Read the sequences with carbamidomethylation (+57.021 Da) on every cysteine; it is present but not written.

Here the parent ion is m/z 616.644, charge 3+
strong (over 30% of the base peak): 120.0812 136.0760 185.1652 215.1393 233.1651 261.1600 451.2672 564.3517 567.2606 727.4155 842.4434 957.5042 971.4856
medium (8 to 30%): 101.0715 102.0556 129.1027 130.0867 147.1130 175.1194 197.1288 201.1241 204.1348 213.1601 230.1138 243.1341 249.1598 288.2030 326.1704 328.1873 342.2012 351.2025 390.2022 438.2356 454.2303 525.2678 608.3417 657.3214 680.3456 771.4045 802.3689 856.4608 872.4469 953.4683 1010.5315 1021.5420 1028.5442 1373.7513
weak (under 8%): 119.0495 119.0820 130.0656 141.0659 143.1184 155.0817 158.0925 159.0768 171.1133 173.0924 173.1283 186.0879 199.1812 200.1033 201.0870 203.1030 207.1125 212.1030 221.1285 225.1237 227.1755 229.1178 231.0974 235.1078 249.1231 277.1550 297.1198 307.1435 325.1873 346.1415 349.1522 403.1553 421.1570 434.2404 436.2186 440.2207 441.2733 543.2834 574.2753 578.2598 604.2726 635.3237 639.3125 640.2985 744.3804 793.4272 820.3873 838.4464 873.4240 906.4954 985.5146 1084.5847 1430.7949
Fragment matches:
| m/z | ion |
|---|---|
| 175.12 | y1 |
| 288.20 | y2 |
| 451.27 | y3 |
| 564.35 | y4 |
| 727.42 | y5 |
| 856.46 | y6 |
| 957.50 | y7 |
| 1028.54 | y8 |
| 243.13 | b2 |
| 543.28 | b5 |
| 657.32 | b6 |
| 820.39 | b7 |
| 158.09 | y1-NH3 |
| 434.24 | y3-NH3 |
| 838.45 | y6-H2O |
| 1010.53 | y8-H2O |
| 225.12 | b2-H2O |
| 326.17 | b3-H2O |
| 454.23 | b4-H2O |
| 525.27 | b5-H2O |
| 639.31 | b6-H2O |
| 640.30 | b6-NH3 |
| 802.37 | b7-H2O |
| 102.06 | a1 |
| 215.14 | a2 |
| 155.08 | int(AT-H2O) |
| 173.09 | int(AT) |
| 186.09 | int(AN) |
| 200.10 | int(QA) |
| 203.10 | int(TE-CO) |
| 207.11 | int(YA-CO) |
| 212.10 | int(TQ-H2O) |
| 230.11 | int(TQ) |
| 231.10 | int(TE) |
| 235.11 | int(YA) |
| 249.16 | int(YL-CO) |
| 277.16 | int(YL) |
| 349.15 | int(ANY) |
| 440.22 | int(YLY) |
| 101.07 | imm Q |
| 136.08 | imm Y |
First choice: ELTQANYATEYLYLR (high, 99%)
Chemical formula: C84H126N20O27 | Theoretical neutral mass: 1846.9101 Da | Backbone bonds with an ion: 11 of 14 | Taxon: Trypanosoma brucei

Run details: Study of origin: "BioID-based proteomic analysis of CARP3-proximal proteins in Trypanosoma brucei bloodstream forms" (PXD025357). Species: Trypanosoma brucei. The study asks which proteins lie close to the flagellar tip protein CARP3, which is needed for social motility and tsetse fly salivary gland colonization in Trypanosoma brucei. Sample details: material: cells; time: bloodstream form. The digest was prepared with trypsin. The data come from Q Exactive. Fragment m/z values are singly charged equivalents where a charge could be assigned, and as recorded otherwise.